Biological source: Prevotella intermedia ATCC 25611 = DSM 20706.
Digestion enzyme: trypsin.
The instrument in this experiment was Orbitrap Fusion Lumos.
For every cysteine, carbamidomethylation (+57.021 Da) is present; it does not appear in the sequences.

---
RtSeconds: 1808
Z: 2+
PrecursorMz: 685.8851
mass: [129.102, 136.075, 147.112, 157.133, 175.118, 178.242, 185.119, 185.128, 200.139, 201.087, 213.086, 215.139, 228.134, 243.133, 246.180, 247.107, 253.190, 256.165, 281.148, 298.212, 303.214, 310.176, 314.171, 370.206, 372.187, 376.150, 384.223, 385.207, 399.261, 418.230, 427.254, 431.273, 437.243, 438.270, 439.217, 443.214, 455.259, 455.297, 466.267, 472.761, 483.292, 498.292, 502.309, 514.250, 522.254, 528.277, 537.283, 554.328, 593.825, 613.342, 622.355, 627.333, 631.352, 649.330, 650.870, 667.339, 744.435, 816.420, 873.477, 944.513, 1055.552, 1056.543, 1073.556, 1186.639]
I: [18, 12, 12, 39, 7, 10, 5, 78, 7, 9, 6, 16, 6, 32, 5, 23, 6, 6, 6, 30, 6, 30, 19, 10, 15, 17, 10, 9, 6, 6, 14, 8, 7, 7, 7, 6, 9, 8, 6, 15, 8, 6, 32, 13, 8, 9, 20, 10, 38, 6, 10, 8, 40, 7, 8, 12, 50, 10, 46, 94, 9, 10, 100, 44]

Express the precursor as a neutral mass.
The calculation (m/z − 1.00728) × 2 returns 1369.756 Da.

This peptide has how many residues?
12 residues in total.

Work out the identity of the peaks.
129.102 is y1-H2O+, 147.112 is y1+, 157.133 is a2+, 185.128 is b2+, 201.087 is int EA, 215.139 is int IE-CO, 243.133 is int IE, 298.212 is b3+, 303.214 is y2+, 314.171 is int IEA, 399.261 is a4+, 427.254 is b4+, 431.273 is y3+, 437.243 is y7++, 443.214 is int IEAE, 472.761 is y8++, 498.292 is b5+, 502.309 is y4+, 528.277 is y9-H2O++, 537.283 is y9++, 593.825 is y10++, 613.342 is y5-H2O+, 627.333 is b6+, 631.352 is y5+, 744.435 is y6+, 873.477 is y7+, 944.513 is y8+, 1055.552 is y9-H2O+, 1073.556 is y9+, 1186.639 is y10+

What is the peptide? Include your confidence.
ALIEAELEAQRK
Certainty: 99%